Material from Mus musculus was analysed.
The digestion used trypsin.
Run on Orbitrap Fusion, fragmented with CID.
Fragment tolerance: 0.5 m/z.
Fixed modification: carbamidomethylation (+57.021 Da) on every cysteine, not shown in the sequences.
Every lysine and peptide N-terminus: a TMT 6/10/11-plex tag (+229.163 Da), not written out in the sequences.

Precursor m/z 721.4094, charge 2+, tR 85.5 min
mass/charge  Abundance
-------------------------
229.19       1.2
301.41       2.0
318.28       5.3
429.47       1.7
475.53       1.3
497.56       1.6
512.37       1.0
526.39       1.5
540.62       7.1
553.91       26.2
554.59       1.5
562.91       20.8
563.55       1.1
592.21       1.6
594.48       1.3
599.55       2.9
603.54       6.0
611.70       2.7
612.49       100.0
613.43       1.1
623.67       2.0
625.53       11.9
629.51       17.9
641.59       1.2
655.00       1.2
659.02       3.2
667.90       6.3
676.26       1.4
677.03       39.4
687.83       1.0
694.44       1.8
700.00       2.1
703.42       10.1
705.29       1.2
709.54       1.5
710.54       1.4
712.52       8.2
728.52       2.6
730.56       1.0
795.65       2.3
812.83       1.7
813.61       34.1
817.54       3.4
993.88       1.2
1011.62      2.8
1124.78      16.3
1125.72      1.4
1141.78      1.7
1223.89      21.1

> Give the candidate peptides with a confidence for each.
APQVSTPTLVEA - near certain

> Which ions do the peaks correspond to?
301.41: b1, 318.28: y3, 625.53: b4, 629.51: y6, 795.65: b6-H2O, 813.61: b6, 817.54: y8, 1011.62: b8, 1124.78: b9, 1125.72: b9 M+1, 1223.89: b10

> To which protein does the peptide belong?
Albumin (Alb, P07724), residues 439 to 450.

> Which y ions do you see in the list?
y3, y6 and y8.

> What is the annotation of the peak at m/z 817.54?
The annotation at m/z 817.54 is y8, which stands for the last 8 residues (STPTLVEA), charge 1+.